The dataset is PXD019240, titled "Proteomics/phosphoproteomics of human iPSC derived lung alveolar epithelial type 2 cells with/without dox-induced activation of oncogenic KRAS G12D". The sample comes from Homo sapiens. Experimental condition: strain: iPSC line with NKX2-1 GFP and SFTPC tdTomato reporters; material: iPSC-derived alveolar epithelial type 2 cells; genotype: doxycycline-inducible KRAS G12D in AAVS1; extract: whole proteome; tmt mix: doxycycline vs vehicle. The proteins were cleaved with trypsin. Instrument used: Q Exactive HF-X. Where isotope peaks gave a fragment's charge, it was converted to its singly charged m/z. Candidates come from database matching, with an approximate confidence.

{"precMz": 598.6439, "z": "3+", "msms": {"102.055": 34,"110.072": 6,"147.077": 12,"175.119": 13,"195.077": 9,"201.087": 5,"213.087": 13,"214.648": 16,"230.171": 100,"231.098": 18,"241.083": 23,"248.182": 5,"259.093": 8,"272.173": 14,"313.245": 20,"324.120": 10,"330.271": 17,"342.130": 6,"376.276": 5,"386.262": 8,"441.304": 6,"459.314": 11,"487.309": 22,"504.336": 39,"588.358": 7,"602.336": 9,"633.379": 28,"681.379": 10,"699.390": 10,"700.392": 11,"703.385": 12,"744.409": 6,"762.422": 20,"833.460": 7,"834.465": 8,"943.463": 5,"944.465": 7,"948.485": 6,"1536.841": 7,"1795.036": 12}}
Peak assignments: 147.077 = y1, 504.336 = y2, 633.379 = y3, 762.422 = y4, 833.460 = y5, 948.485 = y6, 259.093 = b2, 487.309 = y2-NH3, 744.409 = y4-H2O, 241.083 = b2-H2O, 342.130 = b3-H2O, 699.390 = b4-H2O, 943.463 = b6-H2O, 102.055 = a1, 231.098 = a2, 201.087 = internal AE, 441.304 = internal TK[TMT6plex]-H2O, 459.314 = internal TK[TMT6plex], 588.358 = internal ETK[TMT6plex], 602.336 = internal K[TMT6plex]ED, 703.385 = internal TK[TMT6plex]ED, 230.171 = whole tag
Sequence: EETK[TMT6plex]EDAEEK[TMT6plex]Q - very strong, 99%
Formula: C69[13C]8H126N16[15N]2O30
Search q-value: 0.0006
Source protein: Ran-specific GTPase-activating protein (RANBP1, P43487)
Location: 191-201
Precursor neutral mass: 1792.910 Da